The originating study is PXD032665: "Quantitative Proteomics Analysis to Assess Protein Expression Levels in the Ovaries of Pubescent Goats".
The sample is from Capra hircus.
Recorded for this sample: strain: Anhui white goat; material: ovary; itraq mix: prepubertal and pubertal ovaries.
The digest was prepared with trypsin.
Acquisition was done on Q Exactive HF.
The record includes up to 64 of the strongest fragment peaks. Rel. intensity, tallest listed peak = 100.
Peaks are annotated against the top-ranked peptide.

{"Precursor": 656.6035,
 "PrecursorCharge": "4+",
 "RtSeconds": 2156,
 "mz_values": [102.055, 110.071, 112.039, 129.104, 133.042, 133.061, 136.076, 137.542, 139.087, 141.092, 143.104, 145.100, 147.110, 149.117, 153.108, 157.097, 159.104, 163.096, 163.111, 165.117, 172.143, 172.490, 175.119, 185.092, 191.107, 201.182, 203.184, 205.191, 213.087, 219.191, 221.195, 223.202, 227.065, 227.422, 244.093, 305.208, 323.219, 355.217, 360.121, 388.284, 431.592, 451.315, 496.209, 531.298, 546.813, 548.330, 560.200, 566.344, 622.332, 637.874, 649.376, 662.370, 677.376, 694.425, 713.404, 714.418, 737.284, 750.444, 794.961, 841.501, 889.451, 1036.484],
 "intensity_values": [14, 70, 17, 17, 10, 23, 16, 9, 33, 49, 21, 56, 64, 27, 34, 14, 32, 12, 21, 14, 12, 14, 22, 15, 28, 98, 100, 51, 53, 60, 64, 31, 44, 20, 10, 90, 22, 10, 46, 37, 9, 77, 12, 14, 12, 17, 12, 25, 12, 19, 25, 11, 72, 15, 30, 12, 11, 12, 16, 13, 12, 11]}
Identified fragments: 102.055 is a1; 227.065 is b2-H2O; 360.121 is int PDM(+15.99); 451.315 is y1; 548.330 is y2-H2O; 560.200 is int PDM(+15.99)AE; 566.344 is y2; 637.874 is y5(2+); 649.376 is a3; 677.376 is b3; 694.425 is y6(2+); 713.404 is y3; 750.444 is y7-NH3(2+); 889.451 is b5; 1036.484 is b6
Sequence: (+42.01)-SDK(+304.21)PDM(+15.99)AEIEK(+304.21)FDK(+304.21) (confidence 99%)
Modified residues: acetylation on the N-terminus, an iTRAQ 8-plex tag on K3, oxidation on M6, an iTRAQ 8-plex tag on K11 and an iTRAQ 8-plex tag on K14
Elemental formula: C94[13C]21H187N26[15N]3O37S
Theoretical neutral mass: 2622.3979 Da
Share of listed intensity explained: 24%
Cleavages seen: 8 of 13
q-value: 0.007
Protein's organism: Capra hircus
Measured neutral mass: 2622.385 Da
Order taken from the database: S1-K3, P4-D5, A7-E8, E10-K11